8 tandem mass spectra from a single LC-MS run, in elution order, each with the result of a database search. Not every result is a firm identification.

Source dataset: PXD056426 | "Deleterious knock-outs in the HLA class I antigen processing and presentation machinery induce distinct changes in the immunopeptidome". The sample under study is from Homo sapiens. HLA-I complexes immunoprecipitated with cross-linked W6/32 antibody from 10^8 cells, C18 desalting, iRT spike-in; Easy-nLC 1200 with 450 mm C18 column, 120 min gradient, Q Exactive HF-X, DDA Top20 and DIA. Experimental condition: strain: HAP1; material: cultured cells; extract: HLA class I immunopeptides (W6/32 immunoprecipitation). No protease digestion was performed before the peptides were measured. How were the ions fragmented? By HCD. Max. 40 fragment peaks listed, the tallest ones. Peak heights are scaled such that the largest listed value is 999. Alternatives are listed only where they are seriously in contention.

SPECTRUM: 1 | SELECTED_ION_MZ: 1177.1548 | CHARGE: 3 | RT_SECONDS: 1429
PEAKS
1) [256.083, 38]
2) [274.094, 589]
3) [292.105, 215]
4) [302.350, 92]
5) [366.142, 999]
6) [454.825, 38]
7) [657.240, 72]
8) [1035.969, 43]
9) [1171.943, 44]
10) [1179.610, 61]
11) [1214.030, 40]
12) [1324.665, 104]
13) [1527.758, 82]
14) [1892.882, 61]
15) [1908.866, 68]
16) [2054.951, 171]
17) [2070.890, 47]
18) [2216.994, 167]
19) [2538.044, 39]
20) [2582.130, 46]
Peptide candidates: none found

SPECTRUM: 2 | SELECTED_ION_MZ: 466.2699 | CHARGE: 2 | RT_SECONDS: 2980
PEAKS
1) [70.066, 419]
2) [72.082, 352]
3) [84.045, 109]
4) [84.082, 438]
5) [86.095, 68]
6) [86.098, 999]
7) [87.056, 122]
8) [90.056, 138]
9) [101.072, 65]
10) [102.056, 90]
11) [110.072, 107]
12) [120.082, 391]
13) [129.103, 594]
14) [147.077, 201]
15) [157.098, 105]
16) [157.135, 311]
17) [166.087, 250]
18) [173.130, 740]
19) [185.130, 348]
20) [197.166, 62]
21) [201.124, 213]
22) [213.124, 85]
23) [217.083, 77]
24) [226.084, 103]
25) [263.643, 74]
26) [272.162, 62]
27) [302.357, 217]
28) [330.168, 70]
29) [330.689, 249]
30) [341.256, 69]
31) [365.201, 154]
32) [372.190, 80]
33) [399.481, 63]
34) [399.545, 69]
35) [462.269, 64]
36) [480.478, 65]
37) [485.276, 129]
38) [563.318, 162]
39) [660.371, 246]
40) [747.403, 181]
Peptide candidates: unknown

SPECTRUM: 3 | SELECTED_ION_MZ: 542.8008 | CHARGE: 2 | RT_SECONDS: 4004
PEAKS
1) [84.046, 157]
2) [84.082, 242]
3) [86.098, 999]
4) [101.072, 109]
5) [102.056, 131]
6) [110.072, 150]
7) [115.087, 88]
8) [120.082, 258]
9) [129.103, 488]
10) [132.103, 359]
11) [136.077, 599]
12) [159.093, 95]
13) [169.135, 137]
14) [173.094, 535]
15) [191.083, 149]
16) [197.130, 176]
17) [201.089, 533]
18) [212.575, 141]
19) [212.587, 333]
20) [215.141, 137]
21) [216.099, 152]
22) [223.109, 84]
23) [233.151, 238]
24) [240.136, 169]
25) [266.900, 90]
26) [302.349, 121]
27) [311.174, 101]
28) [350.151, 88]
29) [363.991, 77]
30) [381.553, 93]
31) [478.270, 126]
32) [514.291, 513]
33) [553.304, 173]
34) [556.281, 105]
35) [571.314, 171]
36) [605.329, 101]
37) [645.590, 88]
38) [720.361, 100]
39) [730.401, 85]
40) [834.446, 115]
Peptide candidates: unknown

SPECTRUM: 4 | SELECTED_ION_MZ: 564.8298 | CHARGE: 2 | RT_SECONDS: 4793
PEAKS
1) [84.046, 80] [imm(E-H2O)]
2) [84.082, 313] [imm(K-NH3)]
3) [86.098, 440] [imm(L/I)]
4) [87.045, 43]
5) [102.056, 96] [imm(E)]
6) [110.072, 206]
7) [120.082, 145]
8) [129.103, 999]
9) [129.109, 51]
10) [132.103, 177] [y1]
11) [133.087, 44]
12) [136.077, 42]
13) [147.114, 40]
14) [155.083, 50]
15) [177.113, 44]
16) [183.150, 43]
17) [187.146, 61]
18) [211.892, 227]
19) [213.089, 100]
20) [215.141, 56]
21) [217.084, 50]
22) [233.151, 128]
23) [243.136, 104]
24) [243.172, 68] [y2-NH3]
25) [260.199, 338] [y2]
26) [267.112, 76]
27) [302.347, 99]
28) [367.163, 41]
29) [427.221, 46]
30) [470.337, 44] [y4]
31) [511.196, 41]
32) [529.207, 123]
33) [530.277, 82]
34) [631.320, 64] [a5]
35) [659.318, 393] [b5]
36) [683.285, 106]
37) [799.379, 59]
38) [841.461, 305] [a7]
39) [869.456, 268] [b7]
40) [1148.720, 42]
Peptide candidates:
  KEQSWIPKI (prob. 35%)
  KEQSWPIKI (prob. 10%)
These differ by one swap of neighbours.

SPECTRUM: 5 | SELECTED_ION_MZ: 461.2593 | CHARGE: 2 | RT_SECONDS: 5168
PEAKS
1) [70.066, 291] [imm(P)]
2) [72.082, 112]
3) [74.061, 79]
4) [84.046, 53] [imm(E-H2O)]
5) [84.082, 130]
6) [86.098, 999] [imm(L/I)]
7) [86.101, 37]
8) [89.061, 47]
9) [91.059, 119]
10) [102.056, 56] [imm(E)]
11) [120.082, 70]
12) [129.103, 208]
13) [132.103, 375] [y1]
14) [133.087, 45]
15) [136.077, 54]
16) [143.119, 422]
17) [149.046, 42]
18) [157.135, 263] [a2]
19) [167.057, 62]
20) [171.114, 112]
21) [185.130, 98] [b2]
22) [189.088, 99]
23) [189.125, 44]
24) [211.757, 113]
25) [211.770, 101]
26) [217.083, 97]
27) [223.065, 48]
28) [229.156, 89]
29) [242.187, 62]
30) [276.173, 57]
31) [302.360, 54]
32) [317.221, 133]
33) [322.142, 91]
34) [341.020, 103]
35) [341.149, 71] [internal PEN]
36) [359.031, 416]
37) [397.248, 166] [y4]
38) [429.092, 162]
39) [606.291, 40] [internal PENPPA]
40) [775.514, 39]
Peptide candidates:
  ALPENPPAI (prob. 35%)

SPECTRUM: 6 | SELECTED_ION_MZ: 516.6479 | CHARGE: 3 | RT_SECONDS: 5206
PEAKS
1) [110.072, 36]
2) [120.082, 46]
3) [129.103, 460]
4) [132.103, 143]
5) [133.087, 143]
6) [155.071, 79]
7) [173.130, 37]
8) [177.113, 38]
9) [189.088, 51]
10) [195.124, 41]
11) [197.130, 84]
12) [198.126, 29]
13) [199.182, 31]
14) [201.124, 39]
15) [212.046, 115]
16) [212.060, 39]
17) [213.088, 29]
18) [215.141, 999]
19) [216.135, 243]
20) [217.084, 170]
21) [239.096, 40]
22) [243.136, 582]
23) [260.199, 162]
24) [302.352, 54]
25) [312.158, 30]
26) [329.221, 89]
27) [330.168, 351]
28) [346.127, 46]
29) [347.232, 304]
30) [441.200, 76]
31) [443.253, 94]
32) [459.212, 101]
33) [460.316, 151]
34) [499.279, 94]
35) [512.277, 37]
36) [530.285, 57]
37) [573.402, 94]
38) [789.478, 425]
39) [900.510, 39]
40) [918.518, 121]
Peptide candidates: unassigned
Seems to contain ions of: LESEIISKL (2+, m/z 516.31): y1 132.103, b2 243.136, y2 260.199, b3 330.168, y3 347.232, b4 459.212, y4 460.316, y8 918.518

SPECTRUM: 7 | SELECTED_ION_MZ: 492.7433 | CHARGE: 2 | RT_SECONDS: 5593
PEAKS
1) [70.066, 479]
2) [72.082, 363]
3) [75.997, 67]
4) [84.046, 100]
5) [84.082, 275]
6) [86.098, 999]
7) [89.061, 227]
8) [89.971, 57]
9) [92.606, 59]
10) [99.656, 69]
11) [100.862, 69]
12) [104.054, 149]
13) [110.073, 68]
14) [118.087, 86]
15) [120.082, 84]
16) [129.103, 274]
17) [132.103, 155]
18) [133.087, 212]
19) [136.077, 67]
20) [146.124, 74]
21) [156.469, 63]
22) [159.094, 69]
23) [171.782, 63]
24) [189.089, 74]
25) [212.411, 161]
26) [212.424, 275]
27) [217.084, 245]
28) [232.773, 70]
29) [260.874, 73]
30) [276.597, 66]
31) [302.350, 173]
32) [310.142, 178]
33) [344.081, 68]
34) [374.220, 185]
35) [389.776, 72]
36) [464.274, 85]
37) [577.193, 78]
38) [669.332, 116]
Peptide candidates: unknown

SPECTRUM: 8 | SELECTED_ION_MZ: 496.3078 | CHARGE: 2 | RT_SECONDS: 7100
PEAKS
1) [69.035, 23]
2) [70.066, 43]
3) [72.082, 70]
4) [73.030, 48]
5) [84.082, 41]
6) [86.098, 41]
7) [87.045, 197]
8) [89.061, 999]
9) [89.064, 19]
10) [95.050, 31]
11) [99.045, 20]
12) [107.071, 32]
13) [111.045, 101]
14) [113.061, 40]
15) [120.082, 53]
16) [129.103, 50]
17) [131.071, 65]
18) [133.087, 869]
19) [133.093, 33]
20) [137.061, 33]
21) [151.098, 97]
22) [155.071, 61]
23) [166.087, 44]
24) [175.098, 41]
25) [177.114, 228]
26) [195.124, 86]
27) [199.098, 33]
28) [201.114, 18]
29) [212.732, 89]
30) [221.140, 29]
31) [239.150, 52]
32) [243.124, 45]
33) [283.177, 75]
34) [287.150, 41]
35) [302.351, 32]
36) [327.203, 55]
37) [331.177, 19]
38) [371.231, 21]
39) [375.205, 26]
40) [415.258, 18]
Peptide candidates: no reliable match